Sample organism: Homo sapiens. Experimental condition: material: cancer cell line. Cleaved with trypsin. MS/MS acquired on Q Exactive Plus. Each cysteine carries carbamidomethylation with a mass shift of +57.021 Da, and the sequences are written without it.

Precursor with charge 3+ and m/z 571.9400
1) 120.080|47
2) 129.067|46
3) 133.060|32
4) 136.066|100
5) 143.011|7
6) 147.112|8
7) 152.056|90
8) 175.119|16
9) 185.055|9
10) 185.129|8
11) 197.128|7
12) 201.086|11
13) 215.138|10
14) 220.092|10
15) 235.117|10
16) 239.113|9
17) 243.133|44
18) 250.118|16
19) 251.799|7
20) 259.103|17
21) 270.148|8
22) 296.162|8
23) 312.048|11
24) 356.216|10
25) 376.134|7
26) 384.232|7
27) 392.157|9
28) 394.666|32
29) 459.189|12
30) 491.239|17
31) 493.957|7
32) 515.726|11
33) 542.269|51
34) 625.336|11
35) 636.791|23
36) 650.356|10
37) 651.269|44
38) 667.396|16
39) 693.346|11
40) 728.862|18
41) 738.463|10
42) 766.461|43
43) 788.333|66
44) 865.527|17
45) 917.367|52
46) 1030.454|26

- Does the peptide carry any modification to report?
  No, none.

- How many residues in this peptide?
  Number of residues: 15.

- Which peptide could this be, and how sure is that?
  {"GAEALELLEHCGVCR": "99%"}

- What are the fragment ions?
  129.067 (b2), 175.119 (y1), 356.216 (internal LEL), 394.666 (y6++), 459.189 (y7++), 491.239 (y4), 515.726 (y8++), 636.791 (y10++), 651.269 (y5), 693.346 (y11++), 728.862 (y12++), 788.333 (y6), 917.367 (y7), 1030.454 (y8)

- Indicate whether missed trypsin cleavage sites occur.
  No missed sites.

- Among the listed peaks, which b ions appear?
  b2.

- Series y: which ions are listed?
  y1, y4, y5, y6, y7, y8, y10, y11 and y12.